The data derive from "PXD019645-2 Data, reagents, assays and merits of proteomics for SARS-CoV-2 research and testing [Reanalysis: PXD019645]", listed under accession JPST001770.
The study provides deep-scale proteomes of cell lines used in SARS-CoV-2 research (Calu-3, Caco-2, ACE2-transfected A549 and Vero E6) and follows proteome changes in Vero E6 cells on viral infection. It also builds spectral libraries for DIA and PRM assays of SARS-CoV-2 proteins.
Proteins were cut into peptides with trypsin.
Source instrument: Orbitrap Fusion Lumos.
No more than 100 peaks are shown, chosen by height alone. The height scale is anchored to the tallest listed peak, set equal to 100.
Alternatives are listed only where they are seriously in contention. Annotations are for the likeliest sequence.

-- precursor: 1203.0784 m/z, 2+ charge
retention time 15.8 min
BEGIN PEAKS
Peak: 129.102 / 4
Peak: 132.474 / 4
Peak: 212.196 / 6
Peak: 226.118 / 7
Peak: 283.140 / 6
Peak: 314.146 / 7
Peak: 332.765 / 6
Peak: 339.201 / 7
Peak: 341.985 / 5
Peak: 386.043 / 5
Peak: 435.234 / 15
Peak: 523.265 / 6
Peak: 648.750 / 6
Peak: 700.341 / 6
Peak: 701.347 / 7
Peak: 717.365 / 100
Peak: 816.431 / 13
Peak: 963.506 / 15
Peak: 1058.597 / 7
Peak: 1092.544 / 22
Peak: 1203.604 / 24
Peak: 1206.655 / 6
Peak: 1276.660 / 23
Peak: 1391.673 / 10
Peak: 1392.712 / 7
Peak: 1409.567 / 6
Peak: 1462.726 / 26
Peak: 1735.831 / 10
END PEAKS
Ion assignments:
  435.234 y3
  717.365 y6
  816.431 y7
  963.506 y8
  1092.544 y9
  1276.660 y11
  1391.673 y12
  1462.726 y13
  1735.831 y15
  314.146 b5
  700.341 y6-NH3
  523.265 b8-H2O
  226.118 internal QP
  283.140 internal PGQ
Sequence: GAAGGAGVESWADAIEFVPGQPYR (strong, 90%)
PTMs: none
Precursor error: -1.0 ppm
Intensity explained: 73%
Bond coverage: 10 of 23
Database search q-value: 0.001
Neutral mass: 2404.142 Da